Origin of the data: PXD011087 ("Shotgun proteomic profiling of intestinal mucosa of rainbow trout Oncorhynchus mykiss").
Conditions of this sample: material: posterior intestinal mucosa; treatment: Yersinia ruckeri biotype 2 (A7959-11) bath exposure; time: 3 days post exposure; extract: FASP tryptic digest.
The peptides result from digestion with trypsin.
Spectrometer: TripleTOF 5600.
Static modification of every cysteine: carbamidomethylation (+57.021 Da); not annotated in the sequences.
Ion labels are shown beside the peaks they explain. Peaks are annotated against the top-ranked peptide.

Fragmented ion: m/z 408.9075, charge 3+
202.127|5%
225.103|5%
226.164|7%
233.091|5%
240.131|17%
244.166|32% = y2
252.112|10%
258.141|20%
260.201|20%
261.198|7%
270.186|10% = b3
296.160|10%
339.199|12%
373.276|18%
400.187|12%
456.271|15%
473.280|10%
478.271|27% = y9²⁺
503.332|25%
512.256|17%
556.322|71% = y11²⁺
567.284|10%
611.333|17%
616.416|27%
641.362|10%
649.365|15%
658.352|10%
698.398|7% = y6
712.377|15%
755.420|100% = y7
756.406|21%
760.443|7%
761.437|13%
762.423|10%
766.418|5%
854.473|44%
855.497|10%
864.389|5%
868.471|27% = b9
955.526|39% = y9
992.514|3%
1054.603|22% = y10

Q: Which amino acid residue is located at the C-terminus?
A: Lysine, K.

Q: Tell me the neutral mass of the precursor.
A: From (m/z − 1.00728) × 3 we get 1223.701 Da.

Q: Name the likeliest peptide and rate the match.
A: IGVTVGGHFLPK (very high, 99%)